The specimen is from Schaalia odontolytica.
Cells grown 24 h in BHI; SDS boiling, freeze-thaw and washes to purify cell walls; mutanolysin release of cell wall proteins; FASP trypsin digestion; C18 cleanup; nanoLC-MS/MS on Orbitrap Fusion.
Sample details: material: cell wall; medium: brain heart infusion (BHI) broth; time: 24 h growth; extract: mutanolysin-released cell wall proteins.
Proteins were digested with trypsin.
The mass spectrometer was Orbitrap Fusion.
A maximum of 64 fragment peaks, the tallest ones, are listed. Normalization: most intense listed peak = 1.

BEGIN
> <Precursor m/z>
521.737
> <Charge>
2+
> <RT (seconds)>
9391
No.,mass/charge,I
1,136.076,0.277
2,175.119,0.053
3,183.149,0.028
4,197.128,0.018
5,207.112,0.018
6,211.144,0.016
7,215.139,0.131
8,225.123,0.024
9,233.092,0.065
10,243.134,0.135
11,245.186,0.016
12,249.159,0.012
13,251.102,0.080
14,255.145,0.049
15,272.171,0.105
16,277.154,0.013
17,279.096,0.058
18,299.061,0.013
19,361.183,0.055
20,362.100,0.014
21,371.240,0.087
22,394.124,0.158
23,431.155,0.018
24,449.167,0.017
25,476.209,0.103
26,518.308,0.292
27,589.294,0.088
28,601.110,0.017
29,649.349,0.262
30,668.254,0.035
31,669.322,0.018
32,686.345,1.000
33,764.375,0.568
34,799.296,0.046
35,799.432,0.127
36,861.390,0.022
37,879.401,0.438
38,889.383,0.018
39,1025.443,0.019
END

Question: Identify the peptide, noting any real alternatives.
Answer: YDDMFVPR [high, 99%]

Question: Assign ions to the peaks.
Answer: 136.076 = imm Y; 175.119 = y1; 197.128 = internal VP; 251.102 = a2; 255.145 = y2-NH3; 272.171 = y2; 279.096 = b2; 362.100 = internal DDM; 371.240 = y3; 394.124 = b3; 518.308 = y4; 649.349 = y5; 764.375 = y6; 861.390 = y7-H2O; 879.401 = y7

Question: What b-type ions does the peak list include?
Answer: b2 and b3.

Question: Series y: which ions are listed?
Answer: y1, y2, y3, y4, y5, y6 and y7.